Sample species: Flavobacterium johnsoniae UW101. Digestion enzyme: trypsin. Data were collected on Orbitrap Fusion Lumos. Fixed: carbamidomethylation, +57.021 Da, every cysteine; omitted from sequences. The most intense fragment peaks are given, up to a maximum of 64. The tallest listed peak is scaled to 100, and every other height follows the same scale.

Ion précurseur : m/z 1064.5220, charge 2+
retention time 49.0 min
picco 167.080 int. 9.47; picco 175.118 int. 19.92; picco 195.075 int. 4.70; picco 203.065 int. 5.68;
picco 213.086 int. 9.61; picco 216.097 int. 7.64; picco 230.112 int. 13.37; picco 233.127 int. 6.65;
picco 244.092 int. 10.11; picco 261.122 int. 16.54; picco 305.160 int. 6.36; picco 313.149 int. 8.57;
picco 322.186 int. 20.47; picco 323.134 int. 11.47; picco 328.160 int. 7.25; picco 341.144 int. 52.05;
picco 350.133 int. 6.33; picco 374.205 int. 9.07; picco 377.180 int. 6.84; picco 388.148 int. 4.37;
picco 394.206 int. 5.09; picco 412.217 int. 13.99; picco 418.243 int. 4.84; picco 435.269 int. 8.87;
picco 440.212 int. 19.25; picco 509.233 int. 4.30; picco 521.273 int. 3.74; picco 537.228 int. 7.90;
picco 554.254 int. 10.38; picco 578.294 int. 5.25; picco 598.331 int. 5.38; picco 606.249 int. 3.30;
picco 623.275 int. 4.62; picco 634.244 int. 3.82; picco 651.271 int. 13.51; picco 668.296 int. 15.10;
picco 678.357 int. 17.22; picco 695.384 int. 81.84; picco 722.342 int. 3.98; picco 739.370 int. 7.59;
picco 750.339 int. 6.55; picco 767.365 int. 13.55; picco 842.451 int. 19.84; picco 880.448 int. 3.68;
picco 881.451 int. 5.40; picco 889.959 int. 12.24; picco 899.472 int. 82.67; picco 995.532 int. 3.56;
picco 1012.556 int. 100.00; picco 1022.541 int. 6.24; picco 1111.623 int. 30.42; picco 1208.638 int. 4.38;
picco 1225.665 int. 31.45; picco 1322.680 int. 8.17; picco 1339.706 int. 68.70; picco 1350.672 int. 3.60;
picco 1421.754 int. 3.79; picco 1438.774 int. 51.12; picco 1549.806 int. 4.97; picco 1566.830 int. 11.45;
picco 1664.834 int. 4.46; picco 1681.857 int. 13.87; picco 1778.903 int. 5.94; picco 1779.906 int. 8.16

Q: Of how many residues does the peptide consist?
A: Residues: 18.

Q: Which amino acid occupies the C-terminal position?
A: Arginine, i.e. R.

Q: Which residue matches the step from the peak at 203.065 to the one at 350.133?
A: The gap is 147.068, which matches phenylalanine (F), residue mass 147.068.

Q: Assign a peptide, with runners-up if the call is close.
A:
1) SDFPN[+0.9840]QVNNVLGFPYIFR, confident

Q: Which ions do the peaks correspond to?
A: 1012.556 -> y8+ | 899.472 -> y7+ | 695.384 -> y5+ | 1339.706 -> y11+ | 341.144 -> internal-PN[+0.9840]Q | 1438.774 -> y12+ | 1225.665 -> y10+ | 1111.623 -> y9+ | 322.186 -> y2+ | 175.118 -> y1+ | 842.451 -> y6+ | 440.212 -> internal-PN[+0.9840]QV | 678.357 -> y5-NH3+ | 261.122 -> internal-PY | 668.296 -> internal-PN[+0.9840]QVNN | 1681.857 -> y14+ | 889.959 -> y15++ | 1566.830 -> y13+ | 554.254 -> internal-PN[+0.9840]QVN | 244.092 -> internal-N[+0.9840]Q | 213.086 -> internal-PN[+0.9840] | 374.205 -> internal-PYI | 435.269 -> y3+ | 1322.680 -> y11-NH3+ | 1779.906 -> y15+ isotope | 216.097 -> internal-N[+0.9840]Q-CO | 328.160 -> internal-VNN | 233.127 -> internal-PY-CO | 305.160 -> y2-NH3+ | 350.133 -> b3+ | 1778.903 -> y15+ | 203.065 -> b2+ | 881.451 -> y15-NH3++ | 598.331 -> y4+ | 1549.806 -> y13-NH3+ | 418.243 -> y3-NH3+ | 1664.834 -> y14-NH3+ | 1208.638 -> y10-NH3+ | 1421.754 -> y12-NH3+ | 521.273 -> internal-FPYI | 995.532 -> y8-NH3+